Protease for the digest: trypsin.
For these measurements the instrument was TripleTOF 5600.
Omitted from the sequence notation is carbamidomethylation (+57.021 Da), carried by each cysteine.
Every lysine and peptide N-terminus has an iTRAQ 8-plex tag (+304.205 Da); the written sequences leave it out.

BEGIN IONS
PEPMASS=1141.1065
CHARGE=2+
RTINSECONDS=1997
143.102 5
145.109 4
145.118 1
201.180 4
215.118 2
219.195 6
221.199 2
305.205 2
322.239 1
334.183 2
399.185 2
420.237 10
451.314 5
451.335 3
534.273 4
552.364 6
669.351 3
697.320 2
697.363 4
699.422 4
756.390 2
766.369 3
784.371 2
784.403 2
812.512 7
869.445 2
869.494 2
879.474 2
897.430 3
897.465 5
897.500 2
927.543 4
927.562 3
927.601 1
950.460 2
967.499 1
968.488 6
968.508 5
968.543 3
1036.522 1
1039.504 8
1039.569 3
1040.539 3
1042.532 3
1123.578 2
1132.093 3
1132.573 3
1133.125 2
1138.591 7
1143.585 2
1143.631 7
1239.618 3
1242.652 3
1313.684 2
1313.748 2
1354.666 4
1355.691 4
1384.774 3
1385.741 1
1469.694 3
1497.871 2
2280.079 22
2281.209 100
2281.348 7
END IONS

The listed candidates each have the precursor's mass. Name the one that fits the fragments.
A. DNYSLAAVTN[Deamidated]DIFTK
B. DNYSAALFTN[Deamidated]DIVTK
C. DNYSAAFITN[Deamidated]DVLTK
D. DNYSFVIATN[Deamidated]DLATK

A (DNYSLAAVTN[Deamidated]DIFTK). The b and y ion matches total 22 for A, 9 for B, 7 for C and 9 for D.

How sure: near certain
Fragment annotation:
305.205 → cleaved tag
420.237 → b1
451.314 → y1
534.273 → b2
552.364 → y2
669.351 → a3
697.363 → b3
699.422 → y3
766.369 → b4-H2O
784.371 → b4
784.403 → y12-NH3++
812.512 → y4
879.474 → b5-H2O
897.465 → b5
927.543 → y5
950.460 → b6-H2O
968.508 → b6
1039.504 → b7
1042.532 → y6
1132.093 → parent-H2O++
1132.573 → parent-NH3++
1138.591 → b8
1143.631 → y7
1239.618 → b9
1242.652 → y8
1313.748 → y9
1354.666 → b10
1355.691 → b10 iso1
1384.774 → y10
1469.694 → b11
1497.871 → y11
2281.209 → parent